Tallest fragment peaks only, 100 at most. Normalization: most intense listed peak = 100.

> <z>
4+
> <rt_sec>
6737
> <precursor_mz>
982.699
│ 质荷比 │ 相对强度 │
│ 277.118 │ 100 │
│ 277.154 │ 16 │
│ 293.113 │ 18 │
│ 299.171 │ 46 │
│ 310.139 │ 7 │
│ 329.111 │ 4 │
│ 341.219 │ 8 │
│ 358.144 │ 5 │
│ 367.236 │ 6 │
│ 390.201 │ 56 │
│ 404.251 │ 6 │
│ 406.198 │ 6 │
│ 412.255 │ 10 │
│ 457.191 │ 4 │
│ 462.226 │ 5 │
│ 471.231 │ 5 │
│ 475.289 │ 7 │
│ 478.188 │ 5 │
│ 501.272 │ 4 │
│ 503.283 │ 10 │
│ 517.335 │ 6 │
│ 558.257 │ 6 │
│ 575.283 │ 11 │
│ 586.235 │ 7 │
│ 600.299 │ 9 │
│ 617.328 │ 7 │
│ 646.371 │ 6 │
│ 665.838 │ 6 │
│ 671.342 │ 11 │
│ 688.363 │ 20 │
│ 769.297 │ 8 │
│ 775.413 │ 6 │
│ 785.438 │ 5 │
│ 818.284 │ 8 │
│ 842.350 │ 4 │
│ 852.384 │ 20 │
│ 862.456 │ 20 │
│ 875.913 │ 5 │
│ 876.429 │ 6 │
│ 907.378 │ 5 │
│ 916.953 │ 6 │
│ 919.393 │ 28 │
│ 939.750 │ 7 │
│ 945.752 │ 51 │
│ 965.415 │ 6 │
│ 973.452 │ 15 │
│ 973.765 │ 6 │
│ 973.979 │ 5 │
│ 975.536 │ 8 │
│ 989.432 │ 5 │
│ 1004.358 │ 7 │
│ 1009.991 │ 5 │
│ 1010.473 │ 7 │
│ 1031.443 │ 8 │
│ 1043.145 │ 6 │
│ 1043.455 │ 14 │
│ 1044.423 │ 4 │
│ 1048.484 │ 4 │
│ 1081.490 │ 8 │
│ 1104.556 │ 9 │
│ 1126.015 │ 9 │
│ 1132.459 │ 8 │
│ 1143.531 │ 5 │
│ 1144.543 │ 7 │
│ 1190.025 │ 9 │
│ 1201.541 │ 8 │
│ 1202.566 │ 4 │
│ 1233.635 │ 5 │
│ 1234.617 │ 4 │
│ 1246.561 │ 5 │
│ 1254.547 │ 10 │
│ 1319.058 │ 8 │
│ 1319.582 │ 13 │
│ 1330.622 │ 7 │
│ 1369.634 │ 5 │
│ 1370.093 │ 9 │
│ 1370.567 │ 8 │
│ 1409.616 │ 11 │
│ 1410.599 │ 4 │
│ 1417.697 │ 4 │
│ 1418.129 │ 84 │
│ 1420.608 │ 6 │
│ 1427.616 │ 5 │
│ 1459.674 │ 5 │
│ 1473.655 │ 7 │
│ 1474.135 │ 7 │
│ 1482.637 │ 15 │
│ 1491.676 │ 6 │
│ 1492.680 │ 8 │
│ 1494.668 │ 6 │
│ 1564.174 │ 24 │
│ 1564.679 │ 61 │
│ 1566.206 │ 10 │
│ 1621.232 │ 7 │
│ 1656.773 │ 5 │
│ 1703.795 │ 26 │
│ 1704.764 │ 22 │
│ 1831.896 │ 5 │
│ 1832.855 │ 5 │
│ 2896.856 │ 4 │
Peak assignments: 404.251 [y3]; 517.335 [y4]; 646.371 [y5]; 775.413 [y6]; 862.456 [y7]; 975.536 [y8]; 1104.556 [y9]; 1233.635 [y10]; 1703.795 [y14]; 852.384 [y14(2+)]; 1831.896 [y15]; 1190.025 [y19(2+)]; 1254.547 [y20(2+)]; 1319.058 [y21(2+)]; 1418.129 [y23(2+)]; 945.752 [y23(3+)]; 1482.637 [y24(2+)]; 1564.174 [y25(2+)]; 277.118 [b2]; 390.201 [b3]; 503.283 [b4]; 617.328 [b5]; 688.363 [b6]; 1409.616 [y23-17(2+)]; 1473.655 [y24-18(2+)]; 1474.135 [y24-17(2+)]; 1704.764 [y28-17(2+)]; 600.299 [b5-17]; 671.342 [b6-17]; 475.289 [a4]; 277.154 [int. IY]; 293.113 [int. YE]; 299.171 [int. INA]; 341.219 [int. IIN]; 406.198 [int. IYE]; 412.255 [int. IINA]; 457.191 [int. EPTE]; 586.235 [int. PTEEE]; 1564.679 [y25(2+) M+1]
Proposed sequence: FEIINAIYEPTEEECEWKPDEEEEISEELKEK
Est. probability: 99%
Other contenders: none in contention
PTMs: none
Formula: C173H259N37O65S
Intensity explained: 65%
Cleavages seen: 21 of 31
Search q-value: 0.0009
Precursor neutral mass: 3926.767 Da

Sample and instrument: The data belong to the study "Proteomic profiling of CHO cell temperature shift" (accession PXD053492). The sample under study is from Cricetulus griseus. Proteolytic enzyme: trypsin. Instrument: Orbitrap Eclipse, HCD.